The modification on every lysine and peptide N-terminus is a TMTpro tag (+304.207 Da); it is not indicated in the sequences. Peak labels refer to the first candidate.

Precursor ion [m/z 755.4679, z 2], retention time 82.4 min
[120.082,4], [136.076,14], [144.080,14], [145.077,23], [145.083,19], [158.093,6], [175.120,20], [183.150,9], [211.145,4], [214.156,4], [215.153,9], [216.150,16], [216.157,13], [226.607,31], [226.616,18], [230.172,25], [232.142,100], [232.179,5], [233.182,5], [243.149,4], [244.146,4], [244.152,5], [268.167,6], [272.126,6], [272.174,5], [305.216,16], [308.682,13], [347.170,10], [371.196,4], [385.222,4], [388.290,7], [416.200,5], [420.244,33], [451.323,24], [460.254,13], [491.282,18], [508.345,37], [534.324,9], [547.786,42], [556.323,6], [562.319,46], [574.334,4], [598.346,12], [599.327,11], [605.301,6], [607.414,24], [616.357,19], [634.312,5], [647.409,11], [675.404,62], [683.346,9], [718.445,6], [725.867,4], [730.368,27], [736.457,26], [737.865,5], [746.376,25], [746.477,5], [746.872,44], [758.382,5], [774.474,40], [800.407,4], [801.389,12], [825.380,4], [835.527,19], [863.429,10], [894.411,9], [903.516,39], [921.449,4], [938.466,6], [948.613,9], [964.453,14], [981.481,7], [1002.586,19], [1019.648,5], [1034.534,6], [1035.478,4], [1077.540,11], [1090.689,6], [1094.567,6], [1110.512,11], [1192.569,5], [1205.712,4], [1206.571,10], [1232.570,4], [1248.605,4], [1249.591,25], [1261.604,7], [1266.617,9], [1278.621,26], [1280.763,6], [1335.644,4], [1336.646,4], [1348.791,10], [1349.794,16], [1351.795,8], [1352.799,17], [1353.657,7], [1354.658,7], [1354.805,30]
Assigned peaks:
451.32: y1
508.35: y2
607.41: y3
736.46: y4
835.53: y5
948.61: y6
1019.65: y7
1090.69: y8
420.24: b1
491.28: b2
562.32: b3
675.40: b4
774.47: b5
903.52: b6
1002.59: b7
718.45: y4-H2O
534.32: a3
647.41: a4
746.48: a5
305.22: tag ion
Leading candidate: DAALVEVGK
How sure: 0.99
Modifications: only the fixed ones
Calculated monoisotopic mass: 1508.9059 Da
Error: +10.1 ppm
Explained intensity: 32%
Bond coverage: 8 of 8
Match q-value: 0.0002
Protein: Protein sidekick-2 (Sdk2, Q6V4S5)
Precursor neutral mass: 1508.921 Da
Order not shown by the fragments: none

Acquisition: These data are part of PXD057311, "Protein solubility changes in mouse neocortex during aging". Sample species: Mus musculus. The sample: run type: fraction series; material: neocortex; fraction: basic pH fraction 64. Proteolysis was carried out with trypsin. Mass spectrometer Orbitrap Exploris 480, fragmentation HCD.